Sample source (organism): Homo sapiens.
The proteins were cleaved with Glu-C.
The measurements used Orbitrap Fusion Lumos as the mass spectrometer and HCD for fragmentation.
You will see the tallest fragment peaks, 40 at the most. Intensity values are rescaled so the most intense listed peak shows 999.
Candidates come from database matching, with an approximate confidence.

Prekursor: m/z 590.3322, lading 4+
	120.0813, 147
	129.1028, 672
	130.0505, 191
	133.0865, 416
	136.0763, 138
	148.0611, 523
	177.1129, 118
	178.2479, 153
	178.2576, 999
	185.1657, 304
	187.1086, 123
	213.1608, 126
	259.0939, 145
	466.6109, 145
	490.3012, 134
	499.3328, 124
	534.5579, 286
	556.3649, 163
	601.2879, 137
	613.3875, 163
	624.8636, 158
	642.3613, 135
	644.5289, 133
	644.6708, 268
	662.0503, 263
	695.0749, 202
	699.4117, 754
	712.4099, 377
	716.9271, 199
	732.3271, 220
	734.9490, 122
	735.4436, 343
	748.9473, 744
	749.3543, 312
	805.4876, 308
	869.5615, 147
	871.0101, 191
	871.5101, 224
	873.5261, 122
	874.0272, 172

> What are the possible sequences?
1. ASRLKSILKLDGDVLMKDVQE - 99%

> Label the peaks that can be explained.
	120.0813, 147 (none)
	129.1028, 672 (none)
	130.0505, 191 (y1-H2O)
	133.0865, 416 (none)
	136.0763, 138 (none)
	148.0611, 523 (y1)
	177.1129, 118 (none)
	178.2479, 153 (none)
	178.2576, 999 (none)
	185.1657, 304 (internal VL-CO)
	187.1086, 123 (none)
	213.1608, 126 (internal VL)
	259.0939, 145 (y2-NH3)
	466.6109, 145 (b13^3)
	490.3012, 134 (none)
	499.3328, 124 (b9^2)
	534.5579, 286 (none)
	556.3649, 163 (b5)
	601.2879, 137 (y5-NH3)
	613.3875, 163 (b11^2)
	624.8636, 158 (none)
	642.3613, 135 (none)
	644.5289, 133 (none)
	644.6708, 268 (none)
	662.0503, 263 (b18^3)
	695.0749, 202 (b19^3)
	699.4117, 754 (b13^2)
	712.4099, 377 (none)
	716.9271, 199 (none)
	732.3271, 220 (y6-NH3)
	734.9490, 122 (none)
	735.4436, 343 (none)
	748.9473, 744 (b14^2)
	749.3543, 312 (y6)
	805.4876, 308 (b15^2)
	869.5615, 147 (b8)
	871.0101, 191 (b16^2)
	871.5101, 224 (b16^2+i)
	873.5261, 122 (none)
	874.0272, 172 (none)

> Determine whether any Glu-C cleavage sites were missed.
The peptide contains none.